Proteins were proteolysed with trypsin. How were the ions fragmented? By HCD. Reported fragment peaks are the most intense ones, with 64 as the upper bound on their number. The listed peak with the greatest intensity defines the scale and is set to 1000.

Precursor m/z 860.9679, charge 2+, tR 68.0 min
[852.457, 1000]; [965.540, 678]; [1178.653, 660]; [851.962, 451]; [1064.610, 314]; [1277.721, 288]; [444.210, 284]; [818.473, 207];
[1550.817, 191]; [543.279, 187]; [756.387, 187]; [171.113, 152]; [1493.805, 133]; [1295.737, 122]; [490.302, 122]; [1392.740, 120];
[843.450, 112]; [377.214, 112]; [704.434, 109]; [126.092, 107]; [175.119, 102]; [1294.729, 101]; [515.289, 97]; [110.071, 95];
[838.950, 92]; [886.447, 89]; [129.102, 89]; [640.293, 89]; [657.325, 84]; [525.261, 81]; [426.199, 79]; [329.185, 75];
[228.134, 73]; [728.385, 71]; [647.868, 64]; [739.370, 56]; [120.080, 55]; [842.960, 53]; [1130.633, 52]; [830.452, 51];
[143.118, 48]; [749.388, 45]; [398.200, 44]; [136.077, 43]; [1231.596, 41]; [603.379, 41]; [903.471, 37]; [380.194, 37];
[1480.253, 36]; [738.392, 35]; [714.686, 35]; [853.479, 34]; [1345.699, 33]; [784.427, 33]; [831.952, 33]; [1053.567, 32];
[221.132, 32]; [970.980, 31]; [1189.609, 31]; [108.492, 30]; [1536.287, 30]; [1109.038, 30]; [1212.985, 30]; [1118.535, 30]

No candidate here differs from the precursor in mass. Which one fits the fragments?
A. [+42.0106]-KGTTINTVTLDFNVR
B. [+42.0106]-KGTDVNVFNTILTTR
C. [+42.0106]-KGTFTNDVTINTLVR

[+42.0106]-KGTDVNVFNTILTTR, option B. The b and y ions that match come to 7 for A, 20 for B and 7 for C.

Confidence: confident
Labelled peaks:
175.119,y1
377.214,y3
490.302,y4
603.379,y5
704.434,y6
818.473,y7
965.540,y8
1064.610,y9
1178.653,y10
1277.721,y11
1392.740,y12
1493.805,y13
1550.817,y14
171.113,b1
228.134,b2
329.185,b3
444.210,b4
543.279,b5
657.325,b6
756.387,b7
426.199,b4-H2O
525.261,b5-H2O
640.293,b6-NH3
739.370,b7-NH3
143.118,a1
851.962,precursor-H2O++
852.457,precursor-NH3++
120.080,F immonium